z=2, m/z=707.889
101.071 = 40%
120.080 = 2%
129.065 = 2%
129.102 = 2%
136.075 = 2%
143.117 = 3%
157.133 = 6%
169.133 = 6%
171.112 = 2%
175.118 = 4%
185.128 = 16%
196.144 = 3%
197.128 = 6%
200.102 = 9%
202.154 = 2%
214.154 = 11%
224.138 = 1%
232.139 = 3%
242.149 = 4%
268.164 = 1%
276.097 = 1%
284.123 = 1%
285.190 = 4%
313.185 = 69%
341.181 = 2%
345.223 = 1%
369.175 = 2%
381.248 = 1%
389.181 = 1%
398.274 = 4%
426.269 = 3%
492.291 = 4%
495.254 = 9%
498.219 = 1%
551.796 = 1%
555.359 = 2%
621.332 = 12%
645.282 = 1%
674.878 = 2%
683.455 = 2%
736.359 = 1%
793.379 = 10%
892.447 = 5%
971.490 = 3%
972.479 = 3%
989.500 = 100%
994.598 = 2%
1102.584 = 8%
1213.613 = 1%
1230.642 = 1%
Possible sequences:
1. IAQIPVGDEFLGR (99%)
PTMs: none
Calculated mass: 1413.7616 Da
From protein: ATP synthase subunit alpha, chloroplastic (atpA, A0T0F1)
Position in protein: 95-107
Observed mass: 1413.763 Da
Peaks accounted for:
101.071 = 40% = imm Q
120.080 = 2% = imm F
129.065 = 2% = ?
129.102 = 2% = ?
136.075 = 2% = ?
143.117 = 3% = LG-CO internal
157.133 = 6% = a2
169.133 = 6% = PV-CO internal
171.112 = 2% = LG internal
175.118 = 4% = y1
185.128 = 16% = b2
196.144 = 3% = ?
197.128 = 6% = PV internal
200.102 = 9% = AQ internal
202.154 = 2% = ?
214.154 = 11% = QI-CO internal
224.138 = 1% = ?
232.139 = 3% = y2
242.149 = 4% = QI internal
268.164 = 1% = ?
276.097 = 1% = ?
284.123 = 1% = ?
285.190 = 4% = a3
313.185 = 69% = b3
341.181 = 2% = ?
345.223 = 1% = y3
369.175 = 2% = PVGD internal
381.248 = 1% = ?
389.181 = 1% = ?
398.274 = 4% = a4
426.269 = 3% = b4
492.291 = 4% = y4
495.254 = 9% = y9²⁺
498.219 = 1% = PVGDE internal
551.796 = 1% = y10²⁺
555.359 = 2% = ?
621.332 = 12% = y5
645.282 = 1% = PVGDEF internal
674.878 = 2% = ?
683.455 = 2% = ?
736.359 = 1% = y6
793.379 = 10% = y7
892.447 = 5% = y8
971.490 = 3% = y9-H2O
972.479 = 3% = y9-NH3
989.500 = 100% = y9
994.598 = 2% = ?
1102.584 = 8% = y10
1213.613 = 1% = y11-NH3
1230.642 = 1% = y11

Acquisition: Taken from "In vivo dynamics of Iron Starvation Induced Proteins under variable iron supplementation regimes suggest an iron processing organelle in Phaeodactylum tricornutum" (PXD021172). This one is from Phaeodactylum tricornutum. The study follows the in vivo localisation of fluorescently tagged iron starvation induced proteins in the diatom Phaeodactylum tricornutum under different iron sources and iron status. A global proteomic analysis compared iron-deficient cells with iron-deficient cells exposed to the siderophore-analogue gallium-desferrichrome (Ga(III)-DFCH) to identify cellular responses to siderophores. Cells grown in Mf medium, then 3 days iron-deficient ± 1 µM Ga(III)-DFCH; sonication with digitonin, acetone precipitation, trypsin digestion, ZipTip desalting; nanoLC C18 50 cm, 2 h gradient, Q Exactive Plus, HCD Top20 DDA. Sample conditions: material: cells. The proteins had been digested by trypsin. Note that the instrument was Q Exactive Plus.